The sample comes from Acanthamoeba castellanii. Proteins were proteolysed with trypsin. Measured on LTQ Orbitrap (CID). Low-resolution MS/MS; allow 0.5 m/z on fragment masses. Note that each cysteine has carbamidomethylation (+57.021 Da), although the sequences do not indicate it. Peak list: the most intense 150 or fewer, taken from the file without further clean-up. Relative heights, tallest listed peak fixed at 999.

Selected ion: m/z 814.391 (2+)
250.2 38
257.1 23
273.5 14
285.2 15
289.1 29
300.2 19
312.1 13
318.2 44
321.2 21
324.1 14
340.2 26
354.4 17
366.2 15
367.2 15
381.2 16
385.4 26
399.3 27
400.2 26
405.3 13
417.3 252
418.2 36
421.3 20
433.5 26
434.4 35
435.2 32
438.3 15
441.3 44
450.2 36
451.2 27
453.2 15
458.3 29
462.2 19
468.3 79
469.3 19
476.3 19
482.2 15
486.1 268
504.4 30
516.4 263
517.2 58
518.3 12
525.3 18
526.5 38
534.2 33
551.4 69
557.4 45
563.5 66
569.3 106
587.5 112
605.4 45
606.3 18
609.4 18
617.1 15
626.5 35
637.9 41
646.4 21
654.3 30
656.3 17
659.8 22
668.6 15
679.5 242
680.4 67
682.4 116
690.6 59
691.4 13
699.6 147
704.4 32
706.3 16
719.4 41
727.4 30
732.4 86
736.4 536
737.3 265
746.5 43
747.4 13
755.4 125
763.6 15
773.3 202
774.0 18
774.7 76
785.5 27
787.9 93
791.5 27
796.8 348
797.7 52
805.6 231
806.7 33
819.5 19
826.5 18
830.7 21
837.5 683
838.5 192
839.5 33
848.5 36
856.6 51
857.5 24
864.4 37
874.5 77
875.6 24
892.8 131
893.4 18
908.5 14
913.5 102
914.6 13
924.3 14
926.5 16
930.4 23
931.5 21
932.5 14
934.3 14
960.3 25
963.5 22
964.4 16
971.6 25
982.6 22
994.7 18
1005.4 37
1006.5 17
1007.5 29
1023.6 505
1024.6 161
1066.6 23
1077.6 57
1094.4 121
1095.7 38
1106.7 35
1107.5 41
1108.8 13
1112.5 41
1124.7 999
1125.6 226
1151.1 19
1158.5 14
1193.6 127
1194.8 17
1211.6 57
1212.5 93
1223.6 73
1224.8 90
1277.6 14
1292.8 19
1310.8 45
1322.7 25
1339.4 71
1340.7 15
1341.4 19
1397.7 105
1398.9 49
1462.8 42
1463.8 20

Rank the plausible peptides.
TESSVTWTGYVQNR - firm, 99%

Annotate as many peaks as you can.
417.3: y3 | 516.4: y4 | 679.5: y5 | 736.4: y6 | 837.5: y7 | 1023.6: y8 | 1124.7: y9 | 1223.6: y10 | 1310.8: y11 | 1397.7: y12 | 699.6: y12++ | 318.2: b3 | 504.4: b5 | 605.4: b6 | 791.5: b7 | 1211.6: b11 | 399.3: y3-H2O | 719.4: y6-NH3 | 1106.7: y9-H2O | 874.5: b8-H2O | 1193.6: b11-H2O | 1322.7: b12-NH3 | 805.6: prec-H2O++ | 418.2: y3 isotope | 517.2: y4 isotope | 606.3: b6 isotope | 680.4: y5 isotope | 737.3: y6 isotope | 838.5: y7 isotope | 875.6: b8-H2O isotope | 1024.6: y8 isotope | 1125.6: y9 isotope | 1194.8: b11-H2O isotope

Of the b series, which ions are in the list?
b3, b5, b6, b7 and b11.

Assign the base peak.
m/z 1124.7: y9, the last 9 residues (TWTGYVQNR), charge 1+.